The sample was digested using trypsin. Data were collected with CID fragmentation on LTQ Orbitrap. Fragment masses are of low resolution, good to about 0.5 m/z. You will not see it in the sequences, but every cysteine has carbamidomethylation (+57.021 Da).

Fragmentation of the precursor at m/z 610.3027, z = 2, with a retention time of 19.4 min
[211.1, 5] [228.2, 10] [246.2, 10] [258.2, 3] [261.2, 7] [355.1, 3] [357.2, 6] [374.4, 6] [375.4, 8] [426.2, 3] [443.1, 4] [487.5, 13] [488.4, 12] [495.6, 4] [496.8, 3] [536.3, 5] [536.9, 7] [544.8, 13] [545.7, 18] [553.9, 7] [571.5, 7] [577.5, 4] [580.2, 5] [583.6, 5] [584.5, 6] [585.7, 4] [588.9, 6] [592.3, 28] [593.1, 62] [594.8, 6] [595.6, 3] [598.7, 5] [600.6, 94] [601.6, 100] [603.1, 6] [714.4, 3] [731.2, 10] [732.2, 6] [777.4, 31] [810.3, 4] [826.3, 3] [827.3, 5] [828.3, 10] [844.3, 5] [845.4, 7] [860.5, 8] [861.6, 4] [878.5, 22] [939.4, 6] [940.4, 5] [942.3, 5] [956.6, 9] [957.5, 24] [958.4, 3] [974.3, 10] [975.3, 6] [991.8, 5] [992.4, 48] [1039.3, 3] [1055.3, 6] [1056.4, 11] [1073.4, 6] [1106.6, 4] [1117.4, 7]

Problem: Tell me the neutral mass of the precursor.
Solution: Neutral mass: 1218.591 Da; formula: (m/z − 1.00728) × 2.

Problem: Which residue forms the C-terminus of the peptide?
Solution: K (lysine).

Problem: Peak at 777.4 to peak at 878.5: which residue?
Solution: Observed 101.1, residue mass 101.0, matched to threonine (T).

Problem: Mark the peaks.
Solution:
246.2  y2 +VK
375.4  y3 +E
777.4  y6 +CEL
878.5  y7 +T
992.4  y8 +N
1106.6  y9 +N
228.2  b2 +LN
443.1  b4 +NT
845.4  b7 +CEL
974.3  b8 +E
1073.4  b9 +V
357.2  y3-H2O
860.5  y7-H2O
544.8  y9-H2O^2
211.1  b2-NH3
426.2  b4-NH3
714.4  b6-H2O
827.3  b7-H2O
828.3  b7-NH3
956.6  b8-H2O
957.5  b8-NH3
1056.4  b9-NH3
601.6  parent-H2O^2
958.4  b8-NH3 M+1
975.3  b8 M+1

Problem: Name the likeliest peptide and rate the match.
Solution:
1) LNNTCELEVK (99%)

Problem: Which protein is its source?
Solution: Protein-glutamate methylesterase/protein-glutamine glutaminase (cheB_1, A0A1F2PG13, Acetobacterium wieringae), residues 203 to 212 (other genes whose proteins hold it: 1).

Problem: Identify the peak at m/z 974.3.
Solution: What appears at m/z 974.3 is b8, namely the first 8 residues (LNNTCELE), charge 1+.

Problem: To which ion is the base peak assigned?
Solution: The ion parent-H2O^2 accounts for m/z 601.6: the whole peptide after loss of water.

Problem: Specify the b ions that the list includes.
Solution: b2, b4, b7, b8 and b9.